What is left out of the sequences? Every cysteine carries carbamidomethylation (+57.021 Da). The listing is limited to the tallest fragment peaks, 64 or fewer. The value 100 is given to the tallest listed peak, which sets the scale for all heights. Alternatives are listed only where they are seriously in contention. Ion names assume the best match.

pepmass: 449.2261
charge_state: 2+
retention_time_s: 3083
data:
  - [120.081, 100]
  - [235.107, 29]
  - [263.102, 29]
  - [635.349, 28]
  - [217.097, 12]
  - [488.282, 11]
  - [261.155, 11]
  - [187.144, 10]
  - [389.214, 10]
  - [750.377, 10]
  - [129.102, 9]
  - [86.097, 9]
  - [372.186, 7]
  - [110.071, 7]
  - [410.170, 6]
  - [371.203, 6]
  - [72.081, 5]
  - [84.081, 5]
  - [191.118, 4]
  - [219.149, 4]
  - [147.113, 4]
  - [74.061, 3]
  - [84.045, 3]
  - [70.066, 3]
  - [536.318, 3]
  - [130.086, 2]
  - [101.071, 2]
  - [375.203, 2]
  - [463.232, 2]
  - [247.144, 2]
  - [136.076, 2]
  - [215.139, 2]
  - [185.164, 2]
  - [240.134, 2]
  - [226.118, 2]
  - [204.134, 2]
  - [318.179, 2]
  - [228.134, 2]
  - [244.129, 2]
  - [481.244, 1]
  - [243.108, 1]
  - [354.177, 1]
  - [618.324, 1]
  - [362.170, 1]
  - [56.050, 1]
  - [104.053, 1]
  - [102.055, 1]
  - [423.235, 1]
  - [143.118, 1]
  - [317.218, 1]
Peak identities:
72.08	imm(V)
84.05	imm(Q-NH3)
84.08	imm(K-NH3)
101.07	imm(Q)
120.08	imm(F)
129.10	y1-H2O
130.09	y1-NH3
147.11	y1
219.15	internal FV-CO
228.13	internal VQ
235.11	a2
243.11	internal QN
244.13	y2-NH3
247.14	internal FV
261.16	y2
263.10	b2
318.18	y5++
362.17	internal DFV
371.20	y3-H2O
372.19	y3-NH3
375.20	internal FVQ
389.21	y3
410.17	b3
488.28	y4
618.32	y5-NH3
635.35	y5
750.38	y6
Shortlist:
1) FDFVQNK (prob. 99%)
Chemical formula: C42H60N10O12 | Calculated mass: 896.4392 Da | Share of listed intensity explained: 80% | Bonds covered: 6 of 6 | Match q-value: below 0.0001 | Source protein: 40S ribosomal protein S4 (CNAG_00640, J9VF99) | Protein's organism: Cryptococcus neoformans | Neutral mass: 896.438 Da

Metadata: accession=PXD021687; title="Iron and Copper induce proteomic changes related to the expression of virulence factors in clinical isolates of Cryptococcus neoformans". Derived from Cryptococcus neoformans VNI. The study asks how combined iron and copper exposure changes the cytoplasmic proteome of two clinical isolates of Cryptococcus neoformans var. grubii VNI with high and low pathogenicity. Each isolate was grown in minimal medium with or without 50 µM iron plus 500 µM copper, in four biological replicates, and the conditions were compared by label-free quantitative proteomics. Enzyme: trypsin. Analysis was carried out on Q Exactive HF.